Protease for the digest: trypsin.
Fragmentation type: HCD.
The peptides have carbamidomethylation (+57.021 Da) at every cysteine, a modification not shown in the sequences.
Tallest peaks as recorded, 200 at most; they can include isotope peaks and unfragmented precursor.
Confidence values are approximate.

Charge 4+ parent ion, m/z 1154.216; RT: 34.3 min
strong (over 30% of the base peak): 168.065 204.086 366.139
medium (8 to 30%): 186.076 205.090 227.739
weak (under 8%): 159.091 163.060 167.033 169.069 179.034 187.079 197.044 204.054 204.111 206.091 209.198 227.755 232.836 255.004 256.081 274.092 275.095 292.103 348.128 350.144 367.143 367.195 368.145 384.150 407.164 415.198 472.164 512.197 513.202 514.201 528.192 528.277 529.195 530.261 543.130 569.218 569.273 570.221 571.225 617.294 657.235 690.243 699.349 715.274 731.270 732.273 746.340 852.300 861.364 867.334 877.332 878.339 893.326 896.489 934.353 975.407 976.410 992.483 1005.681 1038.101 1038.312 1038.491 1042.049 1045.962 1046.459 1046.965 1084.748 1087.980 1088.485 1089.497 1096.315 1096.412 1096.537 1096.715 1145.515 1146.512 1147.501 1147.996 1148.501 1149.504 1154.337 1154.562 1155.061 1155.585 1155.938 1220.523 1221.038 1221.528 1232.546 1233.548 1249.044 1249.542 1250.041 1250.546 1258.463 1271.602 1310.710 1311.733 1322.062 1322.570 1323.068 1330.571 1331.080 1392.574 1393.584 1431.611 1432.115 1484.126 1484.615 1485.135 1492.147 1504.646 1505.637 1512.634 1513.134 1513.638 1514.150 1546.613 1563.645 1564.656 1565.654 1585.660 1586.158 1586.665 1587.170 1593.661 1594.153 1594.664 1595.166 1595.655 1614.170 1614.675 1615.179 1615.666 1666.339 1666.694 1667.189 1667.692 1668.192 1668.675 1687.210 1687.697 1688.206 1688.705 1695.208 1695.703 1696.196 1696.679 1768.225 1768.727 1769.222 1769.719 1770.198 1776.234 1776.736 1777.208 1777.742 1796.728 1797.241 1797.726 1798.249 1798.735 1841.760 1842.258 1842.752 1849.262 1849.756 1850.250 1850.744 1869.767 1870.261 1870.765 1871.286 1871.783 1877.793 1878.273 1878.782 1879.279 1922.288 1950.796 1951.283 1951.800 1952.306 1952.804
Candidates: no confident match
Observed mass: 4612.835 Da